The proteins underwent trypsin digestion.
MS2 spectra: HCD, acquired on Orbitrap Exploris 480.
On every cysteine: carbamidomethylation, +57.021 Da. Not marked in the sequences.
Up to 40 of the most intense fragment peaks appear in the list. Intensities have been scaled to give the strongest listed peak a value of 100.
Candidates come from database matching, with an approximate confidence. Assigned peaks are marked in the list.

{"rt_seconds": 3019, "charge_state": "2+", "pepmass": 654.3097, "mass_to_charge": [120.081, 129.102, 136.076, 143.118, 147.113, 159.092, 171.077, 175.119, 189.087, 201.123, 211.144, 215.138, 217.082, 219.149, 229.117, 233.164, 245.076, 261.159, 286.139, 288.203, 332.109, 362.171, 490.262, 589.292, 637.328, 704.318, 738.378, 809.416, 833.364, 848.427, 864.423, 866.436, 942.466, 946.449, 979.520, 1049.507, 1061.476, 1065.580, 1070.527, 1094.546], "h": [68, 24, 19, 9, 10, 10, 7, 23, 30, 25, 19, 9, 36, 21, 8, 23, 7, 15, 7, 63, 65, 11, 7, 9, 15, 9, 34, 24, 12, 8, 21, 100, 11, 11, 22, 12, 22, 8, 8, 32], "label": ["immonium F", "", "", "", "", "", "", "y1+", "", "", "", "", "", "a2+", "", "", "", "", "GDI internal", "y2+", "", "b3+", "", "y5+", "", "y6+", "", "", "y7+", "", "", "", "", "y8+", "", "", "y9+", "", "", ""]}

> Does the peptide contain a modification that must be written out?
No, none to report.

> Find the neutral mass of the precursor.
The expression (m/z − 1.00728) × 2 evaluates to 1306.605 Da.

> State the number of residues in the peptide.
11 amino acid residues.

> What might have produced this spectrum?
VFDLEDEGDIR, 99%

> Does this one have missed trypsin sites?
Zero missed sites.

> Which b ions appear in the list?
b3.

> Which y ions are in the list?
y1, y2, y5, y6, y7, y8 and y9.

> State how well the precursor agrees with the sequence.
theoretical_mz=654.3093; error=+0.6 ppm.